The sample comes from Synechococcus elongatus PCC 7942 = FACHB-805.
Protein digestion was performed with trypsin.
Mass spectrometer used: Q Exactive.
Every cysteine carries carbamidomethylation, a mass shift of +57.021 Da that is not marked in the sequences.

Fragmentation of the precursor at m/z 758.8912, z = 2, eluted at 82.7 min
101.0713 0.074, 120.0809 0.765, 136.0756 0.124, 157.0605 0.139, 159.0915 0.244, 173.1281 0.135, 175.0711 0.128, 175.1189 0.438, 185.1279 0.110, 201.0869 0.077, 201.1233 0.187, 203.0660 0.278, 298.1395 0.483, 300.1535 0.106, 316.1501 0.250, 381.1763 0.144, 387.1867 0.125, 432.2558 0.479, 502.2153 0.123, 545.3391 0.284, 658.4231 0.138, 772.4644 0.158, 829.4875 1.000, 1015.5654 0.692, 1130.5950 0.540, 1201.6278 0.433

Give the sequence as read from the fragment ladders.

The 2+ precursor ion, m/z 758.8912, has neutral mass 1515.768 Da.

Series: y; read from: C-terminus; start: water plus a proton (19.018):
y1 175.1189: +156.1011 = R
y? 432.2558: +257.1369 = a gap that may be E + K, or R + T (this step gives no order)
y? 545.3391: +113.0833 = L/I
y? 658.4231: +113.0840 = L/I
y? 772.4644: +114.0413 = N
y? 829.4875: +57.0231 = G
y? 1015.5654: +186.0779 = W
y? 1130.5950: +115.0296 = D
y? 1201.6278: +71.0328 = A
What remains between the final y ion and the whole peptide (MH+)? 315.15 = residues left unassigned

The b ladder begins at 1.007 (a proton) and is read from the N-terminus:
b2 203.0660: +202.0587 = a gap that may be A + M, or D + S (this step gives no order)
b3 316.1501: +113.0841 = L/I
b4 387.1867: +71.0366 = A
b5 502.2153: +115.0286 = D

What the steps support is (202.0587 Da)LADWGNLL(257.1369 Da)R; they leave the rest open. Leu and Ile weigh the same, so both are written L.

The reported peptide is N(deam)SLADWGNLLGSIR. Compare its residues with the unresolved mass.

The gap of 202.0587 is N(deam)S, calculated 202.059.
The gap of 257.1369 is GSI, calculated 257.138.
Calculated mass 1515.768 Da; observed 1515.768 Da.

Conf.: 98%
Ion assignments:
m/z 175.1189: y1
m/z 432.2558: y4
m/z 545.3391: y5
m/z 658.4231: y6
m/z 772.4644: y7
m/z 829.4875: y8
m/z 1015.5654: y9
m/z 1130.5950: y10
m/z 1201.6278: y11
m/z 203.0660: b2
m/z 316.1501: b3
m/z 387.1867: b4
m/z 502.2153: b5
m/z 298.1395: b3-H2O
m/z 175.0711: a2
m/z 173.1281: int SL-CO
m/z 185.1279: int LA
m/z 201.1233: int SL
m/z 300.1535: int LAD
m/z 159.0915: immonium W